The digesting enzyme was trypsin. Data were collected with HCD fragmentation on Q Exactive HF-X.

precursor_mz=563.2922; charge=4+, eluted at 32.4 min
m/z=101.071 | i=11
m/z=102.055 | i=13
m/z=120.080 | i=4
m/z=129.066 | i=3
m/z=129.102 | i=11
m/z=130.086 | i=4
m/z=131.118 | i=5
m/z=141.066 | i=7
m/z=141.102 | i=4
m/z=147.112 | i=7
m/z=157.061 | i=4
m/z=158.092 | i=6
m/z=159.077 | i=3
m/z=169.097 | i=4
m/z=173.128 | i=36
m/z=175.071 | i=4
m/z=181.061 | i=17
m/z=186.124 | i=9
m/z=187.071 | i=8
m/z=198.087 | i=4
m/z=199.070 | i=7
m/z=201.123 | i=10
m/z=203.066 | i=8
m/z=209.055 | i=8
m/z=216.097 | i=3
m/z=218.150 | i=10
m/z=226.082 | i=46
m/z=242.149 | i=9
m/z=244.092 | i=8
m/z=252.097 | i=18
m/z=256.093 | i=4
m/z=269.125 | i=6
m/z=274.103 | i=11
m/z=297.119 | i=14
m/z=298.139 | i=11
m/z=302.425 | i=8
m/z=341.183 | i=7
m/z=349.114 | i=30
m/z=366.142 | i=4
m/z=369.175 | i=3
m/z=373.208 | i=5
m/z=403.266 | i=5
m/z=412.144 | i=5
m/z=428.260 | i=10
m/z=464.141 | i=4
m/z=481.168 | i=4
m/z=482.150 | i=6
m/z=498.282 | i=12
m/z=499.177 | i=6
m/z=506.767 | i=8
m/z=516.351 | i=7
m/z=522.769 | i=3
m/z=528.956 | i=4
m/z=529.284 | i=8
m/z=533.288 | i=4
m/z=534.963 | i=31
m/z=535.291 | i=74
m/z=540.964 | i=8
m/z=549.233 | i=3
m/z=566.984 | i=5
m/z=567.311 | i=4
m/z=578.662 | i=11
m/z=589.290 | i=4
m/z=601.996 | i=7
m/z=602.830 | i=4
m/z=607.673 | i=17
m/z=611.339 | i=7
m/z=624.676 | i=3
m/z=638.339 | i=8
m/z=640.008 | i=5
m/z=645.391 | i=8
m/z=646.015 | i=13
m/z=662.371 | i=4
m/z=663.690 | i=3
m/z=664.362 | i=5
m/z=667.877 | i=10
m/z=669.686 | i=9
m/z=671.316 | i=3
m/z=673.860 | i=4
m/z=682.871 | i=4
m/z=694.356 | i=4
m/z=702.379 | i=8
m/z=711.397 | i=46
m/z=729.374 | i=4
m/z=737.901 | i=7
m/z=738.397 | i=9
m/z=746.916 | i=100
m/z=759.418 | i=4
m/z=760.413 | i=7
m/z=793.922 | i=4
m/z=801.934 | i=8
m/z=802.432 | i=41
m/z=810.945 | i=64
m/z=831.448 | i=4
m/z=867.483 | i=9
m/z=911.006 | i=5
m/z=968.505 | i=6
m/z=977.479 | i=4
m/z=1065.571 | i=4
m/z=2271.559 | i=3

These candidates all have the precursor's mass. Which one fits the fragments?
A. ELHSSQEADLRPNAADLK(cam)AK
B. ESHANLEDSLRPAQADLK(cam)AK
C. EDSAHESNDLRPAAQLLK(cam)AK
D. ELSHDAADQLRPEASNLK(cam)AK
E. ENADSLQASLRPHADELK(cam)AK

E, peptide ENADSLQASLRPHADELK(cam)AK. How many b and y ions match? 4 for A, 4 for B, 4 for C, 5 for D and 24 for E.

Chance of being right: 0.90
Ions assigned:
* 746.916 = y(13)^2
* 810.945 = y(14)^2
* 226.082 = b(2)-18
* 711.397 = y(12)^2
* 802.432 = y(14)-17^2
* 607.673 = y(16)^3
* 297.119 = b(3)-18
* 646.015 = y(17)^3
* 102.055 = a(1)
* 498.282 = y(13)^3
* 129.102 = y(1)-18
* 101.071 = Imm-Q
* 578.662 = y(15)^3
* 274.103 = ADS internal
* 428.260 = ASLR internal
* 218.150 = y(2)
* 201.123 = y(2)-17
* 667.877 = y(11)^2
* 738.397 = y(13)-17^2
* 669.686 = y(18)^3
* 242.149 = LQ internal
* 867.483 = y(15)^2
* 187.071 = AD internal
* 540.964 = y(14)^3
* 203.066 = DS internal
* 244.092 = b(2)
* 702.379 = y(12)-18^2
* 645.391 = y(5)
* 801.934 = y(14)-18^2
* 611.339 = y(10)^2
* 147.112 = y(1)
* 737.901 = y(13)-18^2
* 141.066 = AS-18 internal
* 516.351 = y(4)
* 760.413 = y(6)
* 499.177 = b(5)-18
* 968.505 = y(8)
* 403.266 = y(3)
* 412.144 = b(4)-18
* 911.006 = y(16)^2
* 1065.571 = y(9)
* 256.093 = ADS-18 internal
* 175.071 = DS-28 internal
* 602.830 = y(10)-17^2
* 831.448 = y(7)
* 130.086 = y(1)-17
* 533.288 = y(9)^2
* 159.077 = AS internal
* 216.097 = a(2)